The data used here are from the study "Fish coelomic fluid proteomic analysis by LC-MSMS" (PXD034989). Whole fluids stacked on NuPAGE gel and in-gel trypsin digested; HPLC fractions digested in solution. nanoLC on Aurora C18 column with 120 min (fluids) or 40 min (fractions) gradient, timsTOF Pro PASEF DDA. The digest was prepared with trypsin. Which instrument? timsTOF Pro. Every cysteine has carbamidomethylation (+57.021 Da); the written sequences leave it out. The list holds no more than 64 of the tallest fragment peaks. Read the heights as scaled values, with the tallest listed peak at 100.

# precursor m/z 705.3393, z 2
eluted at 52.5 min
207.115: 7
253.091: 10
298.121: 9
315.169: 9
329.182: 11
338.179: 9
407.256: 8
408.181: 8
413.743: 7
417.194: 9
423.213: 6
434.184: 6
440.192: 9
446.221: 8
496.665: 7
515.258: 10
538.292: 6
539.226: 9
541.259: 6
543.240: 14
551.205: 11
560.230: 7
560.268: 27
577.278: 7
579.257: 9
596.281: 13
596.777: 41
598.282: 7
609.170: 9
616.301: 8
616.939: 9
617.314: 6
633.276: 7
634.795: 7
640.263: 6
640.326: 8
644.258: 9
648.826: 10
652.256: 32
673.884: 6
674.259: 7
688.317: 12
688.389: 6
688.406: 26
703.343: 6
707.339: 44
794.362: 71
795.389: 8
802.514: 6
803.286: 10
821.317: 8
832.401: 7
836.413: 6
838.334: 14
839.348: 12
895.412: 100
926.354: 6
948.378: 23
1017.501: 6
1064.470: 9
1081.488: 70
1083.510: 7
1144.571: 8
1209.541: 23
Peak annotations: 446.22 y_4; 560.27 y_5; 707.34 y_6; 794.36 y_7; 895.41 y_8; 1081.49 y_9; 541.26 y_9^2+; 1209.54 y_10; 329.18 b_3; 515.26 b_4; 616.30 b_5; 703.34 b_6; 543.24 y_5-NH3; 1064.47 y_9-NH3; 596.28 y_10-H2O^2+; 596.78 y_10-NH3^2+; 832.40 b_7-H2O
Hits: {"SLQWTSFNSDPK": 0.99}
Modifications: none
Chemical formula: C63H92N16O21
Precursor mass error: +1.2 ppm
Matched intensity: 52%
Precursor neutral mass: 1408.664 Da